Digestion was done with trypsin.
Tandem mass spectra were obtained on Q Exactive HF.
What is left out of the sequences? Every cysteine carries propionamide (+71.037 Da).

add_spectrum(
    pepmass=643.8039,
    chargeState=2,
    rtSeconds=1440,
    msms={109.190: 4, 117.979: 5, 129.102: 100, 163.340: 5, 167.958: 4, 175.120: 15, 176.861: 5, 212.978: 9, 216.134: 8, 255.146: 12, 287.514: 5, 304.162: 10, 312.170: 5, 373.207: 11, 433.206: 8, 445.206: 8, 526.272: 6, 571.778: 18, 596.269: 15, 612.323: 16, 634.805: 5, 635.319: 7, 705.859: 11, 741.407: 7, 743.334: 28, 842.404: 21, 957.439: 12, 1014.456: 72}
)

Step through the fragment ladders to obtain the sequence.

With m/z 643.8039 and charge 2+, the precursor has a neutral mass of 1285.593 Da.

y ions, from the C-terminus, starting at water plus a proton (19.018):
y1 175.120: +156.102 = R
y2 304.162: +129.042 = E
y3 433.206: +129.044 = E
y4 596.269: +163.063 = Y
y5 743.334: +147.065 = F
y6 842.404: +99.070 = V
y7 957.439: +115.035 = D
y8 1014.456: +57.017 = G
MH+ exceeds the last y ion by 272.14, corresponding to a gap, not read here

From these steps alone: <gap 272.14>GDVFYEER.

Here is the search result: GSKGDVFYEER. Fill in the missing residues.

GSK accounts for the 272.14 gap (calc. 272.148).
Calculated mass 1285.594 Da; observed 1285.593 Da.

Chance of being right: 99%
Peak annotations:
y1 175.120
y2 304.162
y3 433.206
y4 596.269
y5 743.334
y6 842.404
y7 957.439
y8 1014.456
y9++ 571.778
b5 445.206
b3-H2O 255.146
b4-H2O 312.170
p-H2O++ 634.805
int. SK 216.134